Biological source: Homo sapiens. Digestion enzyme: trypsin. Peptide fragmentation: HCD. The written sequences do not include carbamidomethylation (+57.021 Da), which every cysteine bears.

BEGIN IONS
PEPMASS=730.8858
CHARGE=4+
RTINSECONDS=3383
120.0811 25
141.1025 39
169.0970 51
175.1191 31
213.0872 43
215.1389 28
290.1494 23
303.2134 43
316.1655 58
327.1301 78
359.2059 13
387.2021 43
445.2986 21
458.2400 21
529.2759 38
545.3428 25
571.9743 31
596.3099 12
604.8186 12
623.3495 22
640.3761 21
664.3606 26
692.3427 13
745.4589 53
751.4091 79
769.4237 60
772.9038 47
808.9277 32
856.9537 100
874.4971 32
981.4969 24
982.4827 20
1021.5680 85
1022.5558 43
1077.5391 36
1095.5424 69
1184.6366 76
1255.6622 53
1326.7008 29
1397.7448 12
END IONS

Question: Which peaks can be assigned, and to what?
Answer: 175.1191 y1+ | 303.2134 y2+ | 545.3428 y4+ | 745.4589 y6+ | 874.4971 y7+ | 1021.5680 y8+ | 1184.6366 y9+ | 1255.6622 y10+ | 1326.7008 y11+ | 1397.7448 y12+ | 772.9038 y13++ | 856.9537 y15++ | 769.4237 b6+ | 981.4969 b8+ | 1095.5424 b9+ | 604.8186 b10++ | 623.3495 b5-H2O+ | 751.4091 b6-H2O+ | 1077.5391 b9-H2O+ | 596.3099 b10-NH3++ | 215.1389 a2+ | 141.1025 PA-CO internal | 169.0970 PA internal | 213.0872 PD internal | 290.1494 AFA internal | 316.1655 PAF internal | 327.1301 PDN internal | 387.2021 PAFA internal | 458.2400 PAFAA internal | 529.2759 PAFAAA internal | 120.0811 imm. F

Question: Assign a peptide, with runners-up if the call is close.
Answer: EILREQPDNIPAFAAAYFESLLEKR
Probability correct: 99%

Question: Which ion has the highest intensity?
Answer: For m/z 856.9537, the assignment is y15++: the last 15 residues (PAFAAAYFESLLEKR), charge 2+.

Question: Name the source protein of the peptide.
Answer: Sperm surface protein Sp17 (SPA17, Q15506), residues 26 to 50.

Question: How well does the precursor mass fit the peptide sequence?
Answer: The mass error is +0.4 ppm, as the calculated m/z is 730.8855.